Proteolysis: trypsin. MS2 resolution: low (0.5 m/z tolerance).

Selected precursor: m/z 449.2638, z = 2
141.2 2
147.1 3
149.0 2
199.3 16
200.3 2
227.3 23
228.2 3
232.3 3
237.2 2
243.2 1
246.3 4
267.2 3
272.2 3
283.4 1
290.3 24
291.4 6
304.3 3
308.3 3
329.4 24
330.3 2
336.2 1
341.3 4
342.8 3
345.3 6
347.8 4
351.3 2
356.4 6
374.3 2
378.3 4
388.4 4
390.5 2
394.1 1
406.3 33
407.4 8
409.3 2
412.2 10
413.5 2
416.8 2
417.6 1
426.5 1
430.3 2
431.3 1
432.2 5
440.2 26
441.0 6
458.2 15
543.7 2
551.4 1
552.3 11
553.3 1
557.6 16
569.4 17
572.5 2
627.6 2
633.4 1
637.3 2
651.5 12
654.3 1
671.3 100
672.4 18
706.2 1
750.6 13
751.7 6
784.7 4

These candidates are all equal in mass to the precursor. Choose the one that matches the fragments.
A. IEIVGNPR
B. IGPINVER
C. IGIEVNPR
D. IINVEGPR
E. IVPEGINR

Option D. Matches among the b and y ions: 4 for A, 2 for B, 4 for C, 11 for D and 2 for E.

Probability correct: 0.99
Marked peaks:
ion	m/z
a2+	199.3
b2+	227.3
y2+	272.2
y3+	329.4
b3+	341.3
y4+	458.2
b5-NH3+	552.3
b5-NH3+ isotope	553.3
y5+	557.6
b5+	569.4
y6+	671.3
y6+ isotope	672.4